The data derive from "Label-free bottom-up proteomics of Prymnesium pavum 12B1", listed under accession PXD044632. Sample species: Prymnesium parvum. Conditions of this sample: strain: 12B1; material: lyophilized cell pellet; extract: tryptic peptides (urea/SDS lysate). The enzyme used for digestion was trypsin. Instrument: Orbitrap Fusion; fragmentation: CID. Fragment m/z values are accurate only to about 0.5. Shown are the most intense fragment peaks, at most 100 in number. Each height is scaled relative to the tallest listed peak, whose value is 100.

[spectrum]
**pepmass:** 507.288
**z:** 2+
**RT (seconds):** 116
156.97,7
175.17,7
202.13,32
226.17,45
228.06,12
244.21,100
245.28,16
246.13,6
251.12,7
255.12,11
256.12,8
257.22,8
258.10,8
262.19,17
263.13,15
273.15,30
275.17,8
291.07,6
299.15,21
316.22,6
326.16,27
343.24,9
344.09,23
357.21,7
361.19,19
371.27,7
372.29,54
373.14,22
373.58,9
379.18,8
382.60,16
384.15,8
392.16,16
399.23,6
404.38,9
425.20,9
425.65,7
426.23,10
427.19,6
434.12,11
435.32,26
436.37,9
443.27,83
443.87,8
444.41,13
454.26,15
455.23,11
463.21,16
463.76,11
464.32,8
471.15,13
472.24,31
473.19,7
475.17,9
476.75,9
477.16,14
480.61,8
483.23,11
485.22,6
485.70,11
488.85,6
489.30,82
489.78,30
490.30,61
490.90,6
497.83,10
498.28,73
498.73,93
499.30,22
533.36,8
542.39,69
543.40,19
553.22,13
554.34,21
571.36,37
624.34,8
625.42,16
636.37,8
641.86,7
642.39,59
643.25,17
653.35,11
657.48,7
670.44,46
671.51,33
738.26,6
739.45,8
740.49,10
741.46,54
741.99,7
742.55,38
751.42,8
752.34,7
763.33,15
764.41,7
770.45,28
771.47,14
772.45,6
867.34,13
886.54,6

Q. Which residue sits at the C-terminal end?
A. K, lysine.

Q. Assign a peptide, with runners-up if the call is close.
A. SGGAAQVAKPK, probability 0.99

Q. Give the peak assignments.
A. y2 +PK at 244.21, y3 +K at 372.29, y4 +A at 443.27, y5 +V at 542.39, y6 +Q at 670.44, y7 +A at 741.46, y7 2+ at 371.27, y9 2+ +GA at 435.32, y10 2+ +G at 463.76, b3 +SGG at 202.13, b4 +A at 273.15, b5 +A at 344.09, b6 +Q at 472.24, b7 +V at 571.36, b8 +A at 642.39, b9 +K at 770.45, y2-H2O at 226.17, b4-H2O at 255.12, b5-H2O at 326.16, b6-H2O at 454.26, b7-NH3 at 554.34, b8-H2O at 624.34, a5 at 316.22, prec-H2O 2+ at 498.28, b6 13C at 473.19, y5 13C at 543.40, b8 13C at 643.25, b9 13C at 771.47